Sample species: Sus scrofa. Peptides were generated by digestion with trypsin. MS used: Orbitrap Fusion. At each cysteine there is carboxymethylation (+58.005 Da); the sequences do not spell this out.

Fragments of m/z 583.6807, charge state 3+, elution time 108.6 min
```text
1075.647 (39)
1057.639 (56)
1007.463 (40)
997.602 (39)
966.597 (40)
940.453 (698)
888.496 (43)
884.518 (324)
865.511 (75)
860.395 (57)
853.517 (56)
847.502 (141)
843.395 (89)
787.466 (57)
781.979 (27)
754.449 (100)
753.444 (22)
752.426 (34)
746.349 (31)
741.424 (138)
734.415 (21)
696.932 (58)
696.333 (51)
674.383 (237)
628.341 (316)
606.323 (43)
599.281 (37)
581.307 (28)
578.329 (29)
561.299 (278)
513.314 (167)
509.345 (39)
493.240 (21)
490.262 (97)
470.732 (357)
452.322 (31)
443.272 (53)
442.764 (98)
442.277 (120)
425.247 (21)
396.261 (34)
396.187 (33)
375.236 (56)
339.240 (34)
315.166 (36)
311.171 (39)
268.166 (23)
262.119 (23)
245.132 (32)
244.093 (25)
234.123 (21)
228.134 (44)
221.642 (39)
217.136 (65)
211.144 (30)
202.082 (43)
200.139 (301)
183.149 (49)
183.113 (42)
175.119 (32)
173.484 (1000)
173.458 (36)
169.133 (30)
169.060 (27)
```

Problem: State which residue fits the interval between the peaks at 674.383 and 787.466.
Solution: It works out to 113.083, which fits leucine or isoleucine (L/I) (residue mass 113.084).

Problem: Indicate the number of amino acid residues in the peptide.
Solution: 17 residues long.

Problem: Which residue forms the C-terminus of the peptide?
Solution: Arginine [R].

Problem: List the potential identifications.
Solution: EGGLGPLKIPLLADVTR
How sure: 99%
Alternative assignments: none

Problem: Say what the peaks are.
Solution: 169.06 [b2-H2O+], 175.12 [y1+], 228.13 [internal GGL], 244.09 [b3+], 268.17 [internal LGP], 339.24 [internal PLK], 375.24 [y3+], 396.19 [b5-H2O+], 396.26 [internal GPLK], 442.76 [y8++], 452.32 [internal PLKI], 490.26 [y4+], 493.24 [b6-H2O+], 561.30 [y5+], 606.32 [b7-H2O+], 674.38 [y6+], 696.93 [y13++], 734.42 [b8-H2O+], 752.43 [b8+], 781.98 [y15++], 787.47 [y7+], 847.50 [b9-H2O+], 865.51 [b9+], 884.52 [y8+], 997.60 [y9+], 1057.64 [b11-H2O+], 1075.65 [b11+]

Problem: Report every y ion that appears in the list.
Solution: y1, y3, y4, y5, y6, y7, y8, y9, y13 and y15.

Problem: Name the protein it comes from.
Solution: Peroxiredoxin-2 (PRDX2, P52552), residues 54 to 70 (other genes whose proteins hold it: 1).

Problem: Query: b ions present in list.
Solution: b3, b8, b9 and b11.